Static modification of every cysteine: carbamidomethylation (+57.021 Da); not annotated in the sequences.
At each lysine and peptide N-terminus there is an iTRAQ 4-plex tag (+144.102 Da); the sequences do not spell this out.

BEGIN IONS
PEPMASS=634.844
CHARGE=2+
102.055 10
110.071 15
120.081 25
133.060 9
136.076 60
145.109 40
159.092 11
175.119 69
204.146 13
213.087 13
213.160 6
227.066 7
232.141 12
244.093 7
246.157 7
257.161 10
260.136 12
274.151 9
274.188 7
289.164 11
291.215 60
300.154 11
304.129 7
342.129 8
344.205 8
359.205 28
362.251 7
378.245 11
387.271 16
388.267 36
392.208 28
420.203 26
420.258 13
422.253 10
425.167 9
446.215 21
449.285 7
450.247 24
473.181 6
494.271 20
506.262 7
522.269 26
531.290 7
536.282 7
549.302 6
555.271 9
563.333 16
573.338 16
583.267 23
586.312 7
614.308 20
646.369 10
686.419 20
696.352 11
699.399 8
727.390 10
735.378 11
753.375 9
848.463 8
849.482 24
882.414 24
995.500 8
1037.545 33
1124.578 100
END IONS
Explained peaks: Imm-E = 102.06 | Imm-Y = 136.08 | tag ion = 145.11 | y1 = 175.12 | a1 = 204.15 | b1 = 232.14 | y2-NH3 = 257.16 | y2 = 274.19 | b2 = 289.16 | int. LGE = 300.15 | y3 = 387.27 | a3 = 392.21 | b3 = 420.20 | a4 = 555.27 | y5 = 573.34 | b4 = 583.27 | y6 = 686.42 | b5 = 696.35 | b6 = 753.38 | y7 = 849.48 | b7 = 882.41 | b8 = 995.50 | y9 = 1037.55
Call: SGMYLGEIVR - 99%
PTMs: only the fixed ones; Formula: C53[13C]3H93N14[15N]O16S; Matched intensity: 43%; Bond coverage: 9 of 9; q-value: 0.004; Observed mass: 1267.673 Da; Order not shown by the fragments: none

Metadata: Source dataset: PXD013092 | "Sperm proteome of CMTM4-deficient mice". organism=Mus musculus. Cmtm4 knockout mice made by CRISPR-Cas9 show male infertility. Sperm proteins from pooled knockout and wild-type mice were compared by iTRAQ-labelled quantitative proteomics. Protein cleavage by trypsin. Recorded on Q Exactive.